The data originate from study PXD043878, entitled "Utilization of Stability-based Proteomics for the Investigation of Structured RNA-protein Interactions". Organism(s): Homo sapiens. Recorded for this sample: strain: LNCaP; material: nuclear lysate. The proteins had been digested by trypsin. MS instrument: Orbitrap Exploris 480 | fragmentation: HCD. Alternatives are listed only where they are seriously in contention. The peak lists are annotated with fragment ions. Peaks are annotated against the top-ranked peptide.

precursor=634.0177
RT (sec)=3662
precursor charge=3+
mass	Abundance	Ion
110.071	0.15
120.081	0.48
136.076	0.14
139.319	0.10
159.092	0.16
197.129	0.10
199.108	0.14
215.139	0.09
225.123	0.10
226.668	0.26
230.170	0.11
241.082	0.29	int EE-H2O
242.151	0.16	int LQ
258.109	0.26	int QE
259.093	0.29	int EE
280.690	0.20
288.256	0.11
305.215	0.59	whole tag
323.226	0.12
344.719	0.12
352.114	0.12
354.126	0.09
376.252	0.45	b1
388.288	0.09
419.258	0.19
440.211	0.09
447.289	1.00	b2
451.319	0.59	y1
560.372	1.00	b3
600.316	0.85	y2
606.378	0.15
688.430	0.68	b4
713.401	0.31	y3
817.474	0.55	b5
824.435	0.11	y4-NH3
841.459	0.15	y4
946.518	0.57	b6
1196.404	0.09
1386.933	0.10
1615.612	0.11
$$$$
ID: (+304.21)-AALQEELQLC(+45.99)K(+304.21)
How sure: 99%
Runners-up: none close
Modifications: a TMTpro tag on the N-terminus, methylthio (MMTS) blocking on C10 and a TMTpro tag on K11
Cleavages seen: 10 of 10
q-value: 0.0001
Observed mass: 1899.031 Da
Residues the ladder does not order: none